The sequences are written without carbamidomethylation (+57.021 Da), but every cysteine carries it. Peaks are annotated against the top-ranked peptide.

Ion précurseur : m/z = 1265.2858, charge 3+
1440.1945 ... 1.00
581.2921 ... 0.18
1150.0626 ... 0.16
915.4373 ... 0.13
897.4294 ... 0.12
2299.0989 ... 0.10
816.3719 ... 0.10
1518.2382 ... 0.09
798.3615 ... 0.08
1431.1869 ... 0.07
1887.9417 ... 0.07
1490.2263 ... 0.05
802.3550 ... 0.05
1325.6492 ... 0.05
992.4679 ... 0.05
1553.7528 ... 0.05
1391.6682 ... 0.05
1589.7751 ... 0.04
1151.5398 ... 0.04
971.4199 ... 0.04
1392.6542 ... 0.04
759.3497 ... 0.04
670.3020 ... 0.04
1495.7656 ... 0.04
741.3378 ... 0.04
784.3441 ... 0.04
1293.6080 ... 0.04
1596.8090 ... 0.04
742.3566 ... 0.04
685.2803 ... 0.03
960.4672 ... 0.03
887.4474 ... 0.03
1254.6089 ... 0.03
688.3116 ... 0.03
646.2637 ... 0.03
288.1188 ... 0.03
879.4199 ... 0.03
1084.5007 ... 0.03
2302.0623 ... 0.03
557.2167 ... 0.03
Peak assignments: y8 = 971.4199, y9 = 1084.5007, y11 = 1254.6089, y12 = 1325.6492, y14 = 1495.7656, y15 = 1596.8090, y18 = 1887.9417, y26²⁺ = 1293.6080, y28²⁺ = 1391.6682, y29²⁺ = 1440.1945, y31²⁺ = 1518.2382, y32²⁺ = 1553.7528, b7 = 688.3116, b8 = 759.3497, b9 = 816.3719, b10 = 915.4373, b25 = 2299.0989, y29-H2O²⁺ = 1431.1869, b7-H2O = 670.3020, b8-H2O = 741.3378, b9-H2O = 798.3615, b10-H2O = 897.4294, a10 = 887.4474, TAD internal = 288.1188, PPVTAD internal = 581.2921
Candidate sequences:
- LTADSEAAGVPPVTADGPGAEGPHTGIAGLLSYAEVCSR, probability 0.90
Molecular formula: C162H257N45O58S; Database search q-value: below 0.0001; From protein: GH18 domain-containing protein (100115837, A0A7M7G1W5); Location: 309-347; Organism: Nasonia vitripennis; Observed mass: 3792.836 Da; Order not fixed by the main ion series: L1-A7, P12-V13, T14-E21, G22-H24, G26-I27, G29-L30, S32-R39

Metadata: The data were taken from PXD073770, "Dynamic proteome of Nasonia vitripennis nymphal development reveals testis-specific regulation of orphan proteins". Species sampled: Nasonia vitripennis. Protein digestion was performed with trypsin. Source instrument: Q Exactive HF.